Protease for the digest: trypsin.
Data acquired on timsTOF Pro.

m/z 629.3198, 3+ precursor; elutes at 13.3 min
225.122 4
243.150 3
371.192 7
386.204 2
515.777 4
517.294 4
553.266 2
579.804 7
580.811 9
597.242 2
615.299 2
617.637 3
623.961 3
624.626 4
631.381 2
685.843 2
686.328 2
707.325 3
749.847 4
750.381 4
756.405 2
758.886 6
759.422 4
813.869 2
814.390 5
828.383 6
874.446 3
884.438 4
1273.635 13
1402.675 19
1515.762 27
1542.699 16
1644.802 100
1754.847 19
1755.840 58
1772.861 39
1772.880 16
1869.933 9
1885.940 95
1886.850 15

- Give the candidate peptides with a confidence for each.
  IQELEDQRDELLEQK [almost certain, 99%]

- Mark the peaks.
  225.122 -> b2-NH3 | 371.192 -> b3 | 386.204 -> y3-H2O | 515.777 -> y8^2+ | 517.294 -> y4 | 579.804 -> y9^2+ | 759.422 -> y6 | 814.390 -> y13-NH3^2+ | 874.446 -> y7 | 1273.635 -> y10 | 1402.675 -> y11 | 1515.762 -> y12 | 1644.802 -> y13 | 1754.847 -> y14-H2O | 1755.840 -> y14-NH3 | 1772.861 -> y14 | 1885.940 -> precursor

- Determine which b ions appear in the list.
  b3.

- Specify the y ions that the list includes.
  y4, y6, y7, y8, y9, y10, y11, y12, y13 and y14.

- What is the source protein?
  Imitation switch two complex protein 1 (ITC1, P53125), residues 1146 to 1160.